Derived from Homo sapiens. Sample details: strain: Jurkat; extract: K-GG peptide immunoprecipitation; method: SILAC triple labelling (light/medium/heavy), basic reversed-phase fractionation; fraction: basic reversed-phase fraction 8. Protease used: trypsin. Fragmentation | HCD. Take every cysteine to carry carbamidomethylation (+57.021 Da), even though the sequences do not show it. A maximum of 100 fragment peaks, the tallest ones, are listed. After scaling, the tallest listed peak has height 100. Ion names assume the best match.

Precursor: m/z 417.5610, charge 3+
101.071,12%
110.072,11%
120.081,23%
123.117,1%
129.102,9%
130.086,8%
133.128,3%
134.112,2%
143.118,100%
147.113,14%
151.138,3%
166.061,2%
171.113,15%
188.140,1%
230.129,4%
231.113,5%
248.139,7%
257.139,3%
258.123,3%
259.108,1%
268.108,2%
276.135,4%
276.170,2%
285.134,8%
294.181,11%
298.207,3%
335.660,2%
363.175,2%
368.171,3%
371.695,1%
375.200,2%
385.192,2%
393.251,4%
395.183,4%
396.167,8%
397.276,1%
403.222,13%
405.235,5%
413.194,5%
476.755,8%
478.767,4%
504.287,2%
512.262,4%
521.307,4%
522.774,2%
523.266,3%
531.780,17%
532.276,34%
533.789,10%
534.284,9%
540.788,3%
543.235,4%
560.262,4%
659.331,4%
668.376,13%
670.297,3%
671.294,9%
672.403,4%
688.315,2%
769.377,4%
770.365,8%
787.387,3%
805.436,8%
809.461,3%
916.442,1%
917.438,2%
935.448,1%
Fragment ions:
147.113	y1
294.181	y2
393.251	y3
521.307	y4
668.376	y5
805.436	y6
403.222	y6(2+)
476.755	y7(2+)
540.788	y8(2+)
171.113	b2
129.102	y1-H2O
130.086	y1-NH3
276.170	y2-H2O
504.287	y4-NH3
532.276	y8-NH3(2+)
143.118	a2
248.139	internal-QF-CO
257.139	internal-FH-CO
276.135	internal-QF
285.134	internal-FH
375.200	internal-FQV
413.194	internal-QFH
512.262	internal-HFQV
560.262	internal-QFHF
101.071	Q immonium
110.072	H immonium
120.081	F immonium
Leading candidate: GLQFHFQVFK
Confidence: almost certain
Mods: none; Elemental formula: C62H87N15O13; Theoretical neutral mass: 1249.6608 Da; Precursor mass error: +0.3 ppm; Source protein: Histone-lysine N-methyltransferase SETMAR (SETMAR, Q53H47); Location: 136-145; Organism: Homo sapiens; Precursor neutral mass: 1249.661 Da; Order not fixed by the main ion series: G1-L2